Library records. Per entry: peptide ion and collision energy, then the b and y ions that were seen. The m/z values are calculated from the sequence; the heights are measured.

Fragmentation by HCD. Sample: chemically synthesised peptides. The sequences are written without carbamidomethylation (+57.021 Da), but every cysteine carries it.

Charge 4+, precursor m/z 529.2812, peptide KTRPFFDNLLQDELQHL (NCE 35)
132.102 12 y1
269.161 53 y2
386.251 4 b3
389.224 6 b6²⁺
397.219 12 y3
441.719 3 y7²⁺
446.737 15 b7²⁺
503.759 92 b8²⁺
510.303 17 y4
560.301 100 b9²⁺
616.843 17 b10²⁺
630.372 3 b5
639.346 12 y5
738.386 3 b12²⁺
754.373 34 y6
882.432 20 y7
892.468 8 b7
1006.510 21 b8
1119.595 7 b9

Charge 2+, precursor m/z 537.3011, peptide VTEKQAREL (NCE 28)
201.123 18 b2
330.166 3 b3
372.722 19 y6²⁺
407.233 7 b7²⁺
417.246 7 y3
437.243 33 y7²⁺
458.261 5 b4
471.754 15 b8²⁺
487.767 100 y8²⁺
488.283 62 y4
586.320 6 b5
616.341 57 y5
657.357 2 b6
744.436 32 y6
813.458 2 b7
873.479 41 y7
974.527 11 y8

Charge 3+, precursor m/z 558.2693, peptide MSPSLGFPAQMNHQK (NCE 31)
147.113 5 y1
219.080 27 b2
275.171 7 y2
329.160 3 y5²⁺
393.190 3 y6²⁺
412.230 10 y3
428.708 2 y7²⁺
477.235 86 y8²⁺
526.273 15 y4
550.769 16 y9²⁺
573.270 2 b6
579.280 32 y10²⁺
635.822 32 y11²⁺
657.314 27 y5
679.338 43 y12²⁺
720.339 2 b7
727.864 53 y13²⁺
771.380 13 y14²⁺
785.372 20 y6
856.409 18 y7
953.462 100 y8
1100.531 7 y9
1157.552 17 y10
1270.636 4 y11
1357.668 3 y12

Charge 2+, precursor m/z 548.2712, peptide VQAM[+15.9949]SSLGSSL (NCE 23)
132.102 47 y1
219.134 100 y2
228.134 28 b2
299.171 10 b3
306.166 10 y3
363.187 21 y4
446.207 19 b4
476.271 17 y5
563.304 9 y6
620.271 9 b6
650.336 10 y7
733.355 27 b7
790.376 17 b8
877.408 27 b9
964.440 12 b10

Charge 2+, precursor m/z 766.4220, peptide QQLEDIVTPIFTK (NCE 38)
147.113 22 y1
248.160 38 y2
257.124 27 b2
370.208 8 b3
395.229 75 y3
499.251 1 b4
508.313 6 y4
605.366 100 y5
614.278 2 b5
706.413 32 y6
727.362 1 b6
805.482 15 y7
918.566 7 y8
1033.593 10 y9
1162.635 5 y10
1275.719 4 y11

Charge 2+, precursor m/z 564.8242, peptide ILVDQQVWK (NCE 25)
147.113 5 y1
227.175 61 b2
326.244 5 b3
333.192 11 y2
432.261 3 y3
441.271 2 b4
451.740 10 y7²⁺
508.282 8 y8²⁺
560.319 3 y4
688.378 7 y5
697.388 2 b6
796.456 3 b7
803.405 34 y6
902.473 100 y7
982.536 1 b8
1015.557 14 y8

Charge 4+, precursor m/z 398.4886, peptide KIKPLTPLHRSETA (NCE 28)
191.103 50 y2
242.186 33 b2
341.237 17 b6²⁺
350.672 25 y6²⁺
370.281 8 b3
407.891 33 y11³⁺
446.305 17 b8²⁺
450.589 25 y12³⁺
455.741 100 y8²⁺
467.617 75 b12³⁺
488.284 17 y13³⁺
501.300 67 b13³⁺
506.265 75 y9²⁺
562.807 8 y10²⁺
563.278 42 y5
611.333 83 y11²⁺
681.466 8 b6
700.337 33 y6
700.922 17 b12²⁺
910.474 17 y8